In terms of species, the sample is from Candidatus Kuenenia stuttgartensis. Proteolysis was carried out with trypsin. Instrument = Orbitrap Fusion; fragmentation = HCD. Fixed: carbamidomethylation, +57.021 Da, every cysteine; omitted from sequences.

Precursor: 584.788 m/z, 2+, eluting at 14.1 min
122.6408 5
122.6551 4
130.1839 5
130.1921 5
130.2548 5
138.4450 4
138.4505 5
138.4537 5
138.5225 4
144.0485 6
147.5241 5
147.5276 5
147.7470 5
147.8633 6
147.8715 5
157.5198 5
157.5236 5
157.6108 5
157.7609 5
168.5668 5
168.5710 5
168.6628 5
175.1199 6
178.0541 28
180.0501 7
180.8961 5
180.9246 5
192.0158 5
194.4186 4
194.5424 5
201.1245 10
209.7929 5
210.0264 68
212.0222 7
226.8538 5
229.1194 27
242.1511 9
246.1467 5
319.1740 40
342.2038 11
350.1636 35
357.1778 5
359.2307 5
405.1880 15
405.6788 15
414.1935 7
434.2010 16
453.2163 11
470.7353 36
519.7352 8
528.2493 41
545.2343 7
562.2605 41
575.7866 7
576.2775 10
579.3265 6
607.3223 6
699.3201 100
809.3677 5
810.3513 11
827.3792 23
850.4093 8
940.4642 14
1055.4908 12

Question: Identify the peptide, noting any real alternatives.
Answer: IDLQHQDGSR
ID confidence: very high, 99%
Lower-ranked matches: n/a

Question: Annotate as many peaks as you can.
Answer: {"y1": 175.1199, "a2": 201.1245, "b2": 229.1194, "internal LQ": 242.1511, "y3": 319.1740, "b3": 342.2038, "y6++": 350.1636, "internal DLQ": 357.1778, "y7-H2O++": 405.1880, "y7-NH3++": 405.6788, "y7++": 414.1935, "y4": 434.2010, "y8++": 470.7353, "y9-NH3++": 519.7352, "y9++": 528.2493, "y5-NH3": 545.2343, "y5": 562.2605, "prec-H2O++": 575.7866, "prec-NH3++": 576.2775, "a5": 579.3265, "b5": 607.3223, "y6": 699.3201, "y7-H2O": 809.3677, "y7-NH3": 810.3513, "y7": 827.3792, "b7": 850.4093, "y8": 940.4642, "y9": 1055.4908}

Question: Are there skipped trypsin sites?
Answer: No, none.